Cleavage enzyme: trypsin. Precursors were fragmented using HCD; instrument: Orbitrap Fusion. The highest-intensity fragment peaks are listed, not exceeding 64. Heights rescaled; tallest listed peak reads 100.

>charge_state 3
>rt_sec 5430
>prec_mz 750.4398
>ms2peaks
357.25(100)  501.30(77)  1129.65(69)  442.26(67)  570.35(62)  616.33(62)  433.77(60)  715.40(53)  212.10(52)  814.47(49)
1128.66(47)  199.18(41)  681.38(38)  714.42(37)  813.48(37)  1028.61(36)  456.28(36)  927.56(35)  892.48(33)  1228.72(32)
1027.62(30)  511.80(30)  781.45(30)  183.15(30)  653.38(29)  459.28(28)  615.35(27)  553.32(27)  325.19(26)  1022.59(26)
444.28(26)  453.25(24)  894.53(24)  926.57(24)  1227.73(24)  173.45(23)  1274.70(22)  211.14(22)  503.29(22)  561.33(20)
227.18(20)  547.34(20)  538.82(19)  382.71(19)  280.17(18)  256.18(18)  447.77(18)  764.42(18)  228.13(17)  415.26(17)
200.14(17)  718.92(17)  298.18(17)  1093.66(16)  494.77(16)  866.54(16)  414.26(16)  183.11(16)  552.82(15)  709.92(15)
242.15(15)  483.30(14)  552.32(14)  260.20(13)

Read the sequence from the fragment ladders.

A neutral mass of 2248.298 Da follows from the precursor at m/z 750.4398 with charge 3+.

Starting from water plus a proton (19.018), the y series reads from the C-terminus:
y2 260.20: +241.18 = a gap, perhaps K + L/I
y3 357.25: +97.05 = P
y4 444.28: +87.03 = S
y5 501.30: +57.02 = G
y6 615.35: +114.05 = N
y7 714.42: +99.07 = V
y8 813.48: +99.06 = V
y9 926.57: +113.09 = L/I
y10 1027.62: +101.05 = T
y11 1128.66: +101.04 = T
y12 1227.73: +99.07 = V
From: last y ion; to: whole peptide (MH+); difference: 1021.57 = a gap that this step does not resolve

b series from the N-terminal end, starting value H+ (1.007):
b2 256.18: +255.17 = a gap, perhaps R + V
b3 442.26: +186.08 = W
b4 570.35: +128.09 = K
b6 781.45: +211.10 = a gap, perhaps N + P
b7 894.53: +113.08 = L/I
b8 1022.59: +128.06 = Q

These steps get as far as (255.17 Da)WK(211.10 Da)LQVTTLVVNGSP(241.18 Da), leaving the gaps open. I and L are not distinguished.

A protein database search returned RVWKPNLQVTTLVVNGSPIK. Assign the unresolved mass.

- RV: calculated 255.170, observed 255.17
- PN: calculated 211.096, observed 211.10
- IK: calculated 241.179, observed 241.18
Its calculated mass is 2248.306 Da, and the precursor gives 2248.298.

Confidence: 0.99
Peak identities: 183.15 internal PI-CO, 200.14 internal NL-CO, 211.14 internal PI, 212.10 internal PN, 228.13 internal NL, 242.15 y5-H2O++, 256.18 b2+, 260.20 y2+, 280.17 internal SPI-H2O, 298.18 internal SPI, 325.19 internal PNL, 357.25 y3+, 382.71 b6-NH3++, 414.26 a3+, 415.26 internal VTTL, 442.26 b3+, 444.28 y4+, 447.77 b7++, 453.25 internal PNLQ, 483.30 y5-H2O+, 501.30 y5+, 503.29 b8-NH3++, 511.80 b8++, 552.32 b9-H2O++, 552.82 b9-NH3++, 553.32 b4-NH3+, 561.33 b9++, 570.35 b4+, 615.35 y6+, 653.38 b11-H2O++, 709.92 b12-H2O++, 714.42 y7+, 718.92 b12++, 764.42 b6-NH3+, 781.45 b6+, 813.48 y8+, 866.54 a7+, 894.53 b7+, 926.57 y9+, 1022.59 b8+, 1027.62 y10+, 1128.66 y11+, 1227.73 y12+